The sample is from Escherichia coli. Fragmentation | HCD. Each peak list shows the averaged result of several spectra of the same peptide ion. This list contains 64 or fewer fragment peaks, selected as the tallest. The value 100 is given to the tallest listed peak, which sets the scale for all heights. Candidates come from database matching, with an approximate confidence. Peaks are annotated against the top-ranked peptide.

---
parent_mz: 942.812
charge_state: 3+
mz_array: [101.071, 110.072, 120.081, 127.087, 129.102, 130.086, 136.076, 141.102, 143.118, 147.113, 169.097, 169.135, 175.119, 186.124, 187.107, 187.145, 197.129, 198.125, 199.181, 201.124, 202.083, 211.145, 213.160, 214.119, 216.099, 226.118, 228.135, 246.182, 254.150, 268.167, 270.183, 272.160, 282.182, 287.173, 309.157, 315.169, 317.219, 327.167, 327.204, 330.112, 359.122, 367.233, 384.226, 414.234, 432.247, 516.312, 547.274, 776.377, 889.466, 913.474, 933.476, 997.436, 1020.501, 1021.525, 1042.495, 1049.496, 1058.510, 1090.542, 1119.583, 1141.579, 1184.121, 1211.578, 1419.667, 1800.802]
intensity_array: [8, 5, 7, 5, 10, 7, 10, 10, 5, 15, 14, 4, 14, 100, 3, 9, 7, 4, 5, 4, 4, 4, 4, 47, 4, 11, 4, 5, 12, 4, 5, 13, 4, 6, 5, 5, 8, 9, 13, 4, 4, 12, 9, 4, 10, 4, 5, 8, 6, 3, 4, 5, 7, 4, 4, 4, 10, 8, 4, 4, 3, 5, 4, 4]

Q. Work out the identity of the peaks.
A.
ion	m/z
y1 +K	147.113
y2 +V	246.182
y3 +A	317.219
y4 +D	432.247
y5 +D	547.274
y7 +TQ	776.377
y8 +L	889.466
y9 +M	1020.501
y10 +V	1119.583
y18^2+	1058.510
b2 +NV	214.119
b3 +L	327.204
b4 +G	384.226
y1-H2O	129.102
y1-NH3	130.086
y4-H2O	414.234
y18-H2O^2+	1049.496
a2	186.124
internal PQ-CO	198.125
internal LP	211.145
internal VL	213.160
internal PQ	226.118
internal GLT-H2O	254.150
internal VLG	270.183
internal GLT	272.160
internal PQT-H2O	309.157
internal PQT	327.167
internal QDD	359.122
imm(Q)	101.071
imm(Y)	136.076

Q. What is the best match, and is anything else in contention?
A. NVLGLTLPQTLEQYDVMLTQDDAVK, carrying a sodium ion in place of a proton (+21.982 Da) at an undetermined site
How sure: 99%

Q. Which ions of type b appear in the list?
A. b2, b3 and b4.

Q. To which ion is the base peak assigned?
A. m/z 186.124: a2, the first 2 residues (NV), charge 1+, minus CO.

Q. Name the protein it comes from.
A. Dihydroxy-acid dehydratase (ilvD, P05791), residues 351 to 375.

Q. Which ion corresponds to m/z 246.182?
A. mz=246.182; ion=y2; description=the last 2 residues (VK), charge 1+